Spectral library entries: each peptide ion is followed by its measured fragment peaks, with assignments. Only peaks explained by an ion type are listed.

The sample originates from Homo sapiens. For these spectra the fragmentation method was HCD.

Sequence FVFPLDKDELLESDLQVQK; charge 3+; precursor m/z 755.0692
	(219.149, 100) "a2"
	(229.119, 7) "int(LD)"
	(247.144, 83) "b2"
	(258.145, 15) "y2-NH3"
	(275.171, 14) "y2"
	(326.171, 14) "int(PLD)"
	(374.239, 27) "y3"
	(502.298, 15) "y4"
	(615.382, 26) "y5"
	(817.442, 61) "y7"
	(926.496, 13) "y16-H2O 2+"
	(928.466, 14) "y8-H2O"
	(935.489, 34) "y16 2+"
	(946.484, 59) "y8"
	(1009.030, 25) "y17 2+"
	(1091.536, 18) "b9"
	(1204.625, 27) "b10"
	(1416.725, 8) "y12"
Confidence: 99%